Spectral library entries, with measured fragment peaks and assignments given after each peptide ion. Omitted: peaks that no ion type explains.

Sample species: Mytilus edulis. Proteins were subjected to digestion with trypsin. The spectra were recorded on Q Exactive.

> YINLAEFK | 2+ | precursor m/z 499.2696
834.47, 3 y7
721.39, 17 y6
704.36, 2 b6
687.34, 2 b6-NH3
607.34, 5 y5
494.26, 6 y4
428.21, 5 int(NLAE)
423.22, 5 y3
405.22, 3 y3-H2O
391.20, 2 b3
299.17, 2 int(NLA)
294.18, 14 y2
277.15, 3 b2
249.16, 30 a2
228.13, 9 int(IN)
200.14, 10 int(IN-CO)
185.13, 2 int(LA)
147.11, 10 y1
136.08, 75 immonium Y
130.09, 5 y1-NH3
129.10, 26 y1-H2O
120.08, 37 immonium F
102.06, 9 immonium E
87.06, 7 immonium N
86.10, 100 immonium L/I
84.08, 22 immonium K-NH3
84.04, 9 immonium E-H2O
Estimated confidence: 0.99

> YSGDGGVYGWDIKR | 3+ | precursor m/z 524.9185
1093.57, 4 y9
1036.56, 3 y8
937.49, 47 y7
774.42, 45 y6
757.40, 9 y6-NH3
717.41, 14 y5
575.80, 3 y10(2+)
531.33, 12 y4
469.24, 10 y7(2+)
416.30, 12 y3
303.21, 3 y2
287.10, 7 int(GDGG)
230.08, 4 int(GDG)
223.11, 15 a2
175.12, 34 y1
159.09, 15 immonium W
158.09, 4 y1-NH3
136.08, 100 immonium Y
Estimated confidence: 0.99

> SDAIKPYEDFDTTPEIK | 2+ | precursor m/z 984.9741
1709.74, 5 b15
1582.75, 14 y13
1454.67, 98 y12
1436.64, 5 y12-H2O
1194.55, 13 y10
950.48, 6 y8
767.29, 6 int(PYEDFD)
688.38, 11 y6
652.26, 7 int(PYEDF)
587.34, 5 y5
505.19, 6 int(PYED)
486.29, 42 y4
390.16, 6 int(PYE)
387.19, 16 b4
359.19, 16 a4
340.18, 5 int(PEI)
274.10, 100 b3
261.12, 3 int(PY)
260.19, 17 y2
245.08, 15 int(ED)
242.19, 5 y2-H2O
233.13, 4 int(PY-CO)
227.10, 26 int(PE)
217.08, 7 int(DT)
203.07, 22 b2
199.11, 7 int(TP)
187.07, 5 int(DA)
147.11, 3 y1
136.07, 5 immonium Y
Estimated confidence: 0.99